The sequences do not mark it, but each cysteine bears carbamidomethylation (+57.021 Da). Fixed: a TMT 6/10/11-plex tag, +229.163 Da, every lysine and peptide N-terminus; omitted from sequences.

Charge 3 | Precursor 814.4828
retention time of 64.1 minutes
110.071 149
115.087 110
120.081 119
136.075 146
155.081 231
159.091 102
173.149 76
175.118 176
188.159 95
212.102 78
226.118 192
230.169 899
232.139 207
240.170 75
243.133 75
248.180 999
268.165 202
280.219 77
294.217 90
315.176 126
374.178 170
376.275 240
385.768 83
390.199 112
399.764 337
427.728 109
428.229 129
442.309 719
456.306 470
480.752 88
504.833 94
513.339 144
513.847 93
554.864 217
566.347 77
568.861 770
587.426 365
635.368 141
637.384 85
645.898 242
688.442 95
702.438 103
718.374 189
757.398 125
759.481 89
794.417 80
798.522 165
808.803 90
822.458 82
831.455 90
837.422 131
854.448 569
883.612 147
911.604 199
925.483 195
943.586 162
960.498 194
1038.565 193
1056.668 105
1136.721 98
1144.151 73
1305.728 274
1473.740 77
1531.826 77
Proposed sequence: KPNLPQPGILAPPWLEGR 99%
PTMs: only the fixed ones
Error: -3.9 ppm
Bond coverage: 12 of 17
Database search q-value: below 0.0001
Protein's organism: Mus musculus
Matched peaks: {"155.081": "PG internal", "159.091": "immonium W", "175.118": "y1", "212.102": "PN internal", "226.118": "PQ internal", "230.169": "intact tag", "232.139": "y2", "243.133": "LE internal", "268.165": "PGI internal", "294.217": "b1^2+", "399.764": "b3^2+", "427.728": "y7^2+", "456.306": "b4^2+", "504.833": "b5^2+", "568.861": "b6^2+", "587.426": "b1", "637.384": "b8-NH3^2+", "645.898": "b8^2+", "702.438": "b9^2+", "757.398": "y6", "798.522": "b3", "808.803": "parent-NH3^3+", "822.458": "y15^2+", "837.422": "y7-NH3", "854.448": "y7", "883.612": "a4", "911.604": "b4", "925.483": "y8", "1038.565": "y9", "1136.721": "b6", "1305.728": "y12"}

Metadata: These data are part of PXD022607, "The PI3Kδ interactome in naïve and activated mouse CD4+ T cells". Organism(s): Mus musculus. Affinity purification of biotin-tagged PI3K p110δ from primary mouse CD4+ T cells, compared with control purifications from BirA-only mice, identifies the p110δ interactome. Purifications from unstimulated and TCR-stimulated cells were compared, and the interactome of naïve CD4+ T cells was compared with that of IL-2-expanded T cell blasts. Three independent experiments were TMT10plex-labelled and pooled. The enzyme used for digestion was trypsin. Acquisition details: instrument Q Exactive Plus, fragmentation HCD.